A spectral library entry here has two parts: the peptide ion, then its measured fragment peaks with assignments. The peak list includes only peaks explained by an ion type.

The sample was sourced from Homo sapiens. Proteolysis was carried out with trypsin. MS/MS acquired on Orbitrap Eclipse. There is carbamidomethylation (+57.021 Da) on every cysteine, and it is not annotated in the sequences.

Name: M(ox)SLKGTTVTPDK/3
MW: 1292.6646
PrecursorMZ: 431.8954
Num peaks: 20
173.128 16 internal-SL-CO
201.123 10 internal-SL
213.087 13 internal-PD
230.623 13 y(4)(2+)
235.074 8 b(2)
262.139 20 y(2)
359.192 100 y(3)
410.562 44 precursor-CH4SO(3+)
425.891 20 precursor-H2O(3+)
442.229 13 y(4)-H2O
460.240 84 y(4)
473.764 10 y(9)(2+)
530.305 10 y(10)(2+)
559.308 24 y(5)
573.821 9 y(11)(2+)
574.323 10 y(11)(2+) isotope
660.355 10 y(6)
717.359 15 b(7)-H2O
735.369 20 b(7)
818.424 17 y(8)
Reliability: 0.99

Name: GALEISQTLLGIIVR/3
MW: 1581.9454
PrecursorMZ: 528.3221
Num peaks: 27
175.119 7 y(1)
197.128 4 internal-TL-H2O
215.139 5 internal-TL
242.150 11 b(3)
243.134 8 internal-LE
274.187 7 y(2)
299.134 3 internal-SQT-H2O
317.145 3 internal-SQT
335.733 9 y(6)(2+)
343.197 3 a(4)
371.192 13 b(4)
387.271 27 y(3)
484.276 8 b(5)
500.355 11 y(4)
541.339 4 y(10)-H2O(2+)
543.313 4 a(6)
557.376 100 y(5)
571.307 3 b(6)
670.460 66 y(6)
782.403 13 b(8)-H2O
783.544 12 y(7)
800.413 12 b(8)
884.591 10 y(8)
895.488 8 b(9)-H2O
913.497 10 b(9)
1083.601 3 b(11)
1099.681 5 y(10)
Reliability: 0.99

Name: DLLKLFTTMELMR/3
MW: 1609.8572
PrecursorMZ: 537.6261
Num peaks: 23
175.119 12 y(1)
201.123 67 a(2)
229.118 24 b(2)
306.159 14 y(2)
340.167 12 y(5)(2+)
390.690 10 y(6)(2+)
419.243 43 y(3)
457.771 14 b(8)-H2O(2+)
531.622 8 precursor-H2O(3+)
548.285 100 y(4)
583.380 10 b(5)
635.337 12 y(10)(2+)
679.325 71 y(5)
691.879 35 y(11)(2+)
730.449 15 b(6)
780.373 36 y(6)
813.485 16 b(7)-H2O
831.496 12 b(7)
881.420 9 y(7)
914.533 18 b(8)-H2O
932.543 19 b(8)
1028.488 7 y(8)
1141.571 8 y(9)
Reliability: 0.99